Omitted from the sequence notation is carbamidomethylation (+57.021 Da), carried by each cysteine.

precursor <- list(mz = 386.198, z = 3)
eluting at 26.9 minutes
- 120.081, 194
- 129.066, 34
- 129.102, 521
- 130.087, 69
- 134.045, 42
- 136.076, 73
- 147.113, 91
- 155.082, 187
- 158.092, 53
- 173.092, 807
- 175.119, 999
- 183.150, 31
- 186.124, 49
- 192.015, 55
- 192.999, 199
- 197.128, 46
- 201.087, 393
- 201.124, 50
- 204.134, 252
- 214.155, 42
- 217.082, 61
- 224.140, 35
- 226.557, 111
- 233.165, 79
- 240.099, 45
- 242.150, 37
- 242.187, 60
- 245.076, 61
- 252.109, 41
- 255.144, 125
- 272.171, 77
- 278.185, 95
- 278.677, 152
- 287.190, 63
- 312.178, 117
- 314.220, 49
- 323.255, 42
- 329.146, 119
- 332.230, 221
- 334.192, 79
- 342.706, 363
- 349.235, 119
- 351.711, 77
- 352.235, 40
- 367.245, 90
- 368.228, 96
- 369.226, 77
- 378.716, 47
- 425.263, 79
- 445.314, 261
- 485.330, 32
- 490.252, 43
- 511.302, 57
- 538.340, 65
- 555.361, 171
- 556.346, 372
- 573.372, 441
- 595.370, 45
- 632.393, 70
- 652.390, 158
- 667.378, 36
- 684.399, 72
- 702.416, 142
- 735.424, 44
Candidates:
#1 IDEM[Oxidation]GGLIHR: 0.99
Molecular formula: C48H81N15O16S; Calculated mass: 1155.5706 Da; Backbone bonds with an ion: 5 of 9; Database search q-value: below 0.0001; Source protein: Formate hydrogenlyase subunit 3/multisubunit Na+/H+ antiporter, MnhD subunit (Ferpe_2015, H9UEW9); Location: 349-358; Measured neutral mass: 1155.572 Da
Peak identities: 175.12 is y(1) | 312.18 is y(2) | 425.26 is y(3) | 595.37 is y(5) | 652.39 is y(6) | 158.09 is y(1)-NH3 | 735.42 is y(7)-CH4SO | 201.12 is a(2)

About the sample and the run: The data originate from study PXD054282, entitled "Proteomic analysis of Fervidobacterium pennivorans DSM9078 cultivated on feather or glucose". Sample origin: Fervidobacterium pennivorans DSM 9078. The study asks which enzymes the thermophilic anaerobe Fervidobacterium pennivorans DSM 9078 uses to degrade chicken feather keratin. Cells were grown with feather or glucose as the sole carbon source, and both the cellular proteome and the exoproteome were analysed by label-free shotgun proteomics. Sample details: strain: DSM 9078; genome: CP003260. Enzyme: trypsin. Instrument of acquisition: Orbitrap Exploris 480.